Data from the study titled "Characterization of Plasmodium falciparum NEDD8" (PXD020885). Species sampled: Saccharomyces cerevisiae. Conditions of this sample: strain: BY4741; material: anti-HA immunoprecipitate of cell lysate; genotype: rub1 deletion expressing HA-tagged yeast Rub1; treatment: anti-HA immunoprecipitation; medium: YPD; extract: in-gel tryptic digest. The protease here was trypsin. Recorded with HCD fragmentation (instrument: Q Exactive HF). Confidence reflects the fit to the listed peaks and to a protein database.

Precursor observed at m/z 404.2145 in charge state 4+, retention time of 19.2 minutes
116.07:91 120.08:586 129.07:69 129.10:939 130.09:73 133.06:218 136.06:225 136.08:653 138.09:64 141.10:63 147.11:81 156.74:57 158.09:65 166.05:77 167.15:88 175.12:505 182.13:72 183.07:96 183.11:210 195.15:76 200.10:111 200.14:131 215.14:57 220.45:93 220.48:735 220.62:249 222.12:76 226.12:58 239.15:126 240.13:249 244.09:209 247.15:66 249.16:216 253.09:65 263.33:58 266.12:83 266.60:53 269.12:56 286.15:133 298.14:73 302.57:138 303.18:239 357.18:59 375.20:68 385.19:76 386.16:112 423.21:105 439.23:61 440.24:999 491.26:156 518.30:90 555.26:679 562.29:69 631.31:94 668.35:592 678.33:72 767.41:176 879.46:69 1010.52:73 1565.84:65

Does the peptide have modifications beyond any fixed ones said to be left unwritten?
No modification to report.

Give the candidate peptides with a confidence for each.
AQKYLDQVLDHQR - 0.99

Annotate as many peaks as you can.
136.08 imm. Y | 158.09 y1-NH3 | 175.12 y1 | 183.07 b2-NH3 | 200.10 b2 | 220.62 y3(2+) | 244.09 internal DQ | 253.09 internal DH | 266.12 internal HQ | 286.15 y2-NH3 | 303.18 y2 | 357.18 internal LDQ | 375.20 y9(3+) | 423.21 y3-NH3 | 439.23 y7-H2O(2+) | 440.24 y3 | 491.26 b4 | 555.26 y4 | 562.29 y9(2+) | 668.35 y5 | 767.41 y6